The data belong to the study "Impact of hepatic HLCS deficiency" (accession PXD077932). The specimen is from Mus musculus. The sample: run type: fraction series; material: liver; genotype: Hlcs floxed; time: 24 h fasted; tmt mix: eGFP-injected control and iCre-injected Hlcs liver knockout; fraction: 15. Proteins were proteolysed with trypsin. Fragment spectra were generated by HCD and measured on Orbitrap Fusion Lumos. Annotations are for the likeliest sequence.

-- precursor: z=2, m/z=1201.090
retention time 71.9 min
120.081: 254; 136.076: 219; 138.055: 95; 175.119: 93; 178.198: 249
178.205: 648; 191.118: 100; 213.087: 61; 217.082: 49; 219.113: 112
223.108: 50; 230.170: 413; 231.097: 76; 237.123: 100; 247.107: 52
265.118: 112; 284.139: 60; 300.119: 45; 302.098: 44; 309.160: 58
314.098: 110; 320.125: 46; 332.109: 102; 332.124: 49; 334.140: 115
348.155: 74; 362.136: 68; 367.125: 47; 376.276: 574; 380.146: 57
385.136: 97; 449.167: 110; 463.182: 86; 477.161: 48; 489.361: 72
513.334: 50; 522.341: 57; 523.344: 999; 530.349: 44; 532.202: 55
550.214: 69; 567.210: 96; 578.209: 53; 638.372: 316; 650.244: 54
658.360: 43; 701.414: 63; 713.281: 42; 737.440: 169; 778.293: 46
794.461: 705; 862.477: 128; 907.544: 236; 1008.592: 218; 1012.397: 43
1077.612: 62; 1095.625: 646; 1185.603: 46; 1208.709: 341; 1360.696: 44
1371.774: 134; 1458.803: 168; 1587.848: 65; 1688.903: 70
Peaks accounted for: 376.276 [y1], 523.344 [y2], 638.372 [y3], 737.440 [y4], 794.461 [y5], 907.544 [y6], 1008.592 [y7], 1095.625 [y8], 1208.709 [y9], 1371.774 [y10], 1458.803 [y11], 1587.848 [y12], 1688.903 [y13], 219.113 [b2], 334.140 [b3], 449.167 [b4], 550.214 [b5], 713.281 [b6], 1077.612 [y8-H2O], 532.202 [b5-H2O], 1012.397 [b9-H2O], 191.118 [a2], 213.087 [TE-H2O internal], 217.082 [DT internal], 231.097 [TE internal], 237.123 [TY-CO internal], 247.107 [TY-H2O internal], 265.118 [TY internal], 302.098 [ADD internal], 314.098 [DDT-H2O internal], 332.109 [DDT internal], 362.136 [DTY-H2O internal], 380.146 [DTY internal], 120.081 [F immonium], 136.076 [Y immonium], 230.170 [tag ion]
Best hit: FADDTYTESYISTIGVDFK[TMT6plex]
Match confidence: 99%
Competing matches: none
Molecular formula: C107[13C]4H162N21[15N]O37; Intensity explained: 74%; Bond coverage: 17 of 18; Order not shown by the fragments: F1-A2